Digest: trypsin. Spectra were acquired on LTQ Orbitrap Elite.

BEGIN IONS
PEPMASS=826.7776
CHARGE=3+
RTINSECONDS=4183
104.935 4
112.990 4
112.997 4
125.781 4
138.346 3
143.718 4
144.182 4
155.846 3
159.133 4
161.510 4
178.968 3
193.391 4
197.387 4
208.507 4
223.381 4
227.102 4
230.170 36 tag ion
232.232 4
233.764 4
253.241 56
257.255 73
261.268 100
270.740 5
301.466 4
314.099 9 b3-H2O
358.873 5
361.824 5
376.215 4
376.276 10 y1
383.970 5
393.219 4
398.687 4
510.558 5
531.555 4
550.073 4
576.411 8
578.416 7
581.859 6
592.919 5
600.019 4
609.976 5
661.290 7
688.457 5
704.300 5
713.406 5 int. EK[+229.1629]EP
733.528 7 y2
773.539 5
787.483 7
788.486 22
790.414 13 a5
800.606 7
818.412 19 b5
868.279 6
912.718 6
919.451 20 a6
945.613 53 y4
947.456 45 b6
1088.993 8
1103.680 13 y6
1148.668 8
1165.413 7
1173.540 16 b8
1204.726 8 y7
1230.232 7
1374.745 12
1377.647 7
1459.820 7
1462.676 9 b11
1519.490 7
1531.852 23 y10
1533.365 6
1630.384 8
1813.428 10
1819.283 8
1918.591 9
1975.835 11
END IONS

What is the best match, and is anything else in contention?
- [+42.0106]-SDSEK[+229.1629]EPETTSAPDK[+229.1629]K[+229.1629] | almost certain